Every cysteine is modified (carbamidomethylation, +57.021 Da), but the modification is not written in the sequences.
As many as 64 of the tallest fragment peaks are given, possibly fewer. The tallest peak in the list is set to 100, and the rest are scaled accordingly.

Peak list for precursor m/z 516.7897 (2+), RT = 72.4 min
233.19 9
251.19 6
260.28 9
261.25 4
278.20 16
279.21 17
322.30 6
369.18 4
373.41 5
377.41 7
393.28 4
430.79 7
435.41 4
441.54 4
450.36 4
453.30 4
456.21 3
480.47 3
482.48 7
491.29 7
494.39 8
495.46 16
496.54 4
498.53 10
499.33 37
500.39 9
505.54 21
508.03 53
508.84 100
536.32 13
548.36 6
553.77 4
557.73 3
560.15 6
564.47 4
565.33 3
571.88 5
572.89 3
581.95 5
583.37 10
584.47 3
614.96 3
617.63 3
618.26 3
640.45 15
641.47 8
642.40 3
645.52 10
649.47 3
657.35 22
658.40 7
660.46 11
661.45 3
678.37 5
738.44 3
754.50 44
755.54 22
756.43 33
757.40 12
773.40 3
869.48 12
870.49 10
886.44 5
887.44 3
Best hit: YDNGPLLLK
Estimated probability: 99%
Modifications: none
Precursor mass error: -0.3 ppm
Intensity explained: 41%
Bonds covered: 7 of 8
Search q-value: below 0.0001
Precursor neutral mass: 1031.565 Da
Order not shown by the fragments: P5-L6
What each peak is:
233.19 9 none
251.19 6 a2
260.28 9 y2
261.25 4 none
278.20 16 none
279.21 17 b2
322.30 6 none
369.18 4 none
373.41 5 y3
377.41 7 none
393.28 4 b3
430.79 7 none
435.41 4 none
441.54 4 none
450.36 4 b4
453.30 4 none
456.21 3 none
480.47 3 none
482.48 7 none
491.29 7 none
494.39 8 none
495.46 16 none
496.54 4 none
498.53 10 none
499.33 37 none
500.39 9 none
505.54 21 none
508.03 53 precursor-H2O++
508.84 100 none
536.32 13 none
548.36 6 none
553.77 4 none
557.73 3 none
560.15 6 none
564.47 4 none
565.33 3 none
571.88 5 none
572.89 3 none
581.95 5 none
583.37 10 y5
584.47 3 y5 isotope
614.96 3 none
617.63 3 none
618.26 3 none
640.45 15 y6
641.47 8 y6 isotope
642.40 3 none
645.52 10 none
649.47 3 none
657.35 22 none
658.40 7 none
660.46 11 b6
661.45 3 b6 isotope
678.37 5 none
738.44 3 none
754.50 44 y7
755.54 22 y7 isotope
756.43 33 b7-NH3
757.40 12 b7-NH3 isotope
773.40 3 b7
869.48 12 y8
870.49 10 none
886.44 5 b8
887.44 3 b8 isotope

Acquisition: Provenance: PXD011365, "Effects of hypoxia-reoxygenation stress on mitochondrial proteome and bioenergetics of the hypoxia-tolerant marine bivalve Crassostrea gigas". The biological material was derived from Magallana gigas. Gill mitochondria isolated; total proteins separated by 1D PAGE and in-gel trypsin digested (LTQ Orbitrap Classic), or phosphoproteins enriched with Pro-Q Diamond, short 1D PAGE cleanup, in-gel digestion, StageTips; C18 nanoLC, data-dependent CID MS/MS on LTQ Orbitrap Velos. Sample conditions: material: gill mitochondria; extract: phosphoprotein-enriched mitochondrial proteins. Digestion of the proteins employed trypsin. Fragmentation: CID. Fragments were measured at unit resolution, so match them within 0.5 m/z.